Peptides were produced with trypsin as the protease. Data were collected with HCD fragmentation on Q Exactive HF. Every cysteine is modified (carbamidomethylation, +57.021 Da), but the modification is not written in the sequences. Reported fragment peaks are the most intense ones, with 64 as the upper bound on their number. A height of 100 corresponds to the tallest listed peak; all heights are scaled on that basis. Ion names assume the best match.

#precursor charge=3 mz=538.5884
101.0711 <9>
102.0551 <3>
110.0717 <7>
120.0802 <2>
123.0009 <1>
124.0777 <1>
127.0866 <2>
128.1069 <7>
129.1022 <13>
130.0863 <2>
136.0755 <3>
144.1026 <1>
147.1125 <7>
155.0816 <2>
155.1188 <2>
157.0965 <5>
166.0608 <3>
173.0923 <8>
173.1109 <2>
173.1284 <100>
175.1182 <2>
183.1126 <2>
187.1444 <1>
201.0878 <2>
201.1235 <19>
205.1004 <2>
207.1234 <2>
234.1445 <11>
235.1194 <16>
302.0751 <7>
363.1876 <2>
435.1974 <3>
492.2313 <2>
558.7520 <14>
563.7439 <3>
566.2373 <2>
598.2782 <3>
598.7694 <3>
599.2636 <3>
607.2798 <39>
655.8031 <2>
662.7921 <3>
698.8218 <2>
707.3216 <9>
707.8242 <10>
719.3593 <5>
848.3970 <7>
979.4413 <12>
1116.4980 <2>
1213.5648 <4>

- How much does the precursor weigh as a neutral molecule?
  1612.743 Da = 3 × (m/z − 1.00728).

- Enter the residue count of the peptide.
  Its length is 14 residues.

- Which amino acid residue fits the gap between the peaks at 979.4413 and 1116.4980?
  gap=137.0567; residue=histidine (H); residue mass=137.0589

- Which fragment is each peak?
  y1 +K	147.1125
y2 +S	234.1445
y3 +E	363.1876
y4 +E	492.2313
y6 +LN	719.3593
y7 +E	848.3970
y8 +M	979.4413
y9 +H	1116.4980
y9 2+	558.7520
y10 +P	1213.5648
y10 2+	607.2798
y12 2+ +AE	707.3216
b2 +TV	201.1235
y1-H2O	129.1022
y1-NH3	130.0863
y3-H2O 2+	173.0923
y10-H2O 2+	598.2782
y10-NH3 2+	598.7694
y11-H2O 2+	662.7921
b2-H2O	183.1126
a2	173.1284
AE internal	201.0878
PH-CO internal	207.1234
PH internal	235.1194
AEPH internal	435.1974
imm E	102.0551
imm H	110.0717
y12 2+ isotope	707.8242

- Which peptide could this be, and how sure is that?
  - TVAEPHMELNEESK - 99%